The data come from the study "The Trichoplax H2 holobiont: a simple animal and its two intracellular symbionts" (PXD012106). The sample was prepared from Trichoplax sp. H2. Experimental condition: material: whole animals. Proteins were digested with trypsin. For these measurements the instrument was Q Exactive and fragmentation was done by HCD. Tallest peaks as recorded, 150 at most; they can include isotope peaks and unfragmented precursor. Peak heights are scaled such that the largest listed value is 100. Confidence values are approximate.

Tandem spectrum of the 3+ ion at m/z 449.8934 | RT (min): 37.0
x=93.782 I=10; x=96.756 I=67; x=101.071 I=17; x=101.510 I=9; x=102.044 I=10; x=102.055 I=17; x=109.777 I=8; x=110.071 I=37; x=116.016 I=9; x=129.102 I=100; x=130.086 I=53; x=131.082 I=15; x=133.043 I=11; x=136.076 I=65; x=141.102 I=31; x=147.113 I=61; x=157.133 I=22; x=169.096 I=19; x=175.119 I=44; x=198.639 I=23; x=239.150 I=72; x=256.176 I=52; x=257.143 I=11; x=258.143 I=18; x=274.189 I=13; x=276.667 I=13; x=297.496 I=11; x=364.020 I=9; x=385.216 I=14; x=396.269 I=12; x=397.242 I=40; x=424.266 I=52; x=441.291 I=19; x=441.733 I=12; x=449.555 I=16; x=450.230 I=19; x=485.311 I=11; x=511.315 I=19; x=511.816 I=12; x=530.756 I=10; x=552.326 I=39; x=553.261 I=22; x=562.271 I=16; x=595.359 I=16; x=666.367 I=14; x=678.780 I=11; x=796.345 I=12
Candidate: VRPAQNENYEK [very high, 99%]
Chemical formula: C57H90N18O20
Precursor error: +0.4 ppm
Bonds covered: 6 of 10
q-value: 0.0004
Protein: FERM domain-containing protein (TRIADDRAFT_64069, B3S275)
Order not shown by the fragments: V1-R2, P3-A4, N8-E10
Marked peaks:
y1-H2O 129.102
b2-NH3 239.150
Y immonium 136.076
y1 147.113
y1-NH3 130.086
b2 256.176
b4 424.266
b5 552.326
internal PA-CO 141.102
y4 553.261
internal PA 169.096
y2-H2O 258.143
Q immonium 101.071
E immonium 102.055
b6 666.367
b5(2+) 276.667
y6 796.345
a4 396.269